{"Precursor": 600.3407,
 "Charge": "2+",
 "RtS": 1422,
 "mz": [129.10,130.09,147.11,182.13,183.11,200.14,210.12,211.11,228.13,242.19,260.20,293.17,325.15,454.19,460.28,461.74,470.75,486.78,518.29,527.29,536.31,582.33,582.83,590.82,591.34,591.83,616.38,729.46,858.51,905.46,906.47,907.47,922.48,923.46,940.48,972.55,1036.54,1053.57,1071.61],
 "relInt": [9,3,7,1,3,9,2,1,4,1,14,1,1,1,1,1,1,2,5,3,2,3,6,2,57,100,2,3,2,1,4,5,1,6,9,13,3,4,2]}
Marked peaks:
147.11 → y1+
260.20 → y2+
460.28 → y4+
616.38 → y5+
729.46 → y6+
858.51 → y7+
972.55 → y8+
486.78 → y8++
1071.61 → y9+
536.31 → y9++
228.13 → b2+
940.48 → b8+
470.75 → b8++
1053.57 → b9+
527.29 → b9++
129.10 → y1-H2O+
130.09 → y1-NH3+
242.19 → y2-H2O+
210.12 → b2-H2O+
211.11 → b2-NH3+
325.15 → b3-NH3+
454.19 → b4-NH3+
922.48 → b8-H2O+
923.46 → b8-NH3+
461.74 → b8-H2O++
1036.54 → b9-NH3+
518.29 → b9-H2O++
200.14 → a2+
591.34 → p-H2O++
591.83 → p-NH3++
First choice: QVNELRAELK (prob. 99%)
Mods: none | Calculated monoisotopic mass: 1198.6670 Da | Mass error: -0.1 ppm

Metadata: Sample details: run type: standard. Ion dissociation was performed by HCD. The sample consists of synthetic peptides.